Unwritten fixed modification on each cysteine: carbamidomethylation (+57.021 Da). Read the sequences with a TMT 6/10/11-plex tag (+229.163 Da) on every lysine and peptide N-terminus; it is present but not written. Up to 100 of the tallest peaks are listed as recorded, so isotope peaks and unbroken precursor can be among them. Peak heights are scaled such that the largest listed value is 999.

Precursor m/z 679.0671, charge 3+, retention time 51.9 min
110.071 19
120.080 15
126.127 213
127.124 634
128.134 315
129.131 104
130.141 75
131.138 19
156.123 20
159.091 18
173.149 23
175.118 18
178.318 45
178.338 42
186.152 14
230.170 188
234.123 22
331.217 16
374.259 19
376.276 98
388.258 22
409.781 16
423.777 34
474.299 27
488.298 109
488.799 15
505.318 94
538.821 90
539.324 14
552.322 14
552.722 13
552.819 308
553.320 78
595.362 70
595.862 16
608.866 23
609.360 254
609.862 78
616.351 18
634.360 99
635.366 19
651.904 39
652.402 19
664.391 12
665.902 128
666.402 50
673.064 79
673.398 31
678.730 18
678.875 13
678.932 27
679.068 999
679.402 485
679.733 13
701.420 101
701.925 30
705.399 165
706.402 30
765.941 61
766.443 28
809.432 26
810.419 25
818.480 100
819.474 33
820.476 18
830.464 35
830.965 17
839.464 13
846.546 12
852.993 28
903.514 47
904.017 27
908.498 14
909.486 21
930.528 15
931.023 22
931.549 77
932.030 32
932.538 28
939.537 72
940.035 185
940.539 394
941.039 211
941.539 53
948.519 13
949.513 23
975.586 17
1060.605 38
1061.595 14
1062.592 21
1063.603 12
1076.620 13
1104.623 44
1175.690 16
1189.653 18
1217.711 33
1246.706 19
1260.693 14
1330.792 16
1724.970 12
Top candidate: TSKAEELLAEEK
Assignment confidence: 0.99
Modified residues: only the fixed ones; Molecular formula: C81[13C]12H158N17[15N]3O29; Calculated monoisotopic mass: 2034.1817 Da; Error: -1.1 ppm; Backbone bonds with an ion: 10 of 11; Precursor neutral mass: 2034.179 Da; Residues whose order the peaks leave open: S2-K3
What each peak is: 126.127 (reporter ion) | 127.124 (reporter ion) | 128.134 (reporter ion) | 129.131 (reporter ion) | 130.141 (reporter ion) | 131.138 (reporter ion) | 230.170 (intact tag) | 331.217 (b1) | 376.276 (y1) | 388.258 (b3²⁺) | 423.777 (b4²⁺) | 488.298 (b5²⁺) | 488.799 (b5²⁺ M+1) | 505.318 (y2) | 552.819 (b6²⁺) | 553.320 (b6²⁺ M+1) | 609.360 (b7²⁺) | 609.862 (b7²⁺ M+1) | 616.351 (y3-H2O) | 634.360 (y3) | 635.366 (y3 M+1) | 665.902 (b8²⁺) | 666.402 (b8²⁺ M+1) | 673.064 (parent-H2O³⁺) | 673.398 (parent-H2O³⁺ M+1) | 679.068 (parent³⁺) | 679.402 (parent³⁺ M+1) | 679.733 (parent³⁺ M+2) | 701.420 (b9²⁺) | 701.925 (b9²⁺ M+1) | 705.399 (y4) | 706.402 (y4 M+1) | 765.941 (b10²⁺) | 766.443 (b10²⁺ M+1) | 818.480 (y5) | 830.464 (b11²⁺) | 830.965 (b11²⁺ M+1) | 846.546 (b4) | 852.993 (y11²⁺) | 975.586 (b5) | 1060.605 (y7) | 1104.623 (b6) | 1189.653 (y8) | 1217.711 (b7) | 1260.693 (y9) | 1330.792 (b8)

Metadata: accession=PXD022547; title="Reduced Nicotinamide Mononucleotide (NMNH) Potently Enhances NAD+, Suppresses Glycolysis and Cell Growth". Taxonomy: Homo sapiens. The peptides come from proteins digested with trypsin. The peptide ions were fragmented by HCD; the mass spectrometer was Orbitrap Fusion Lumos.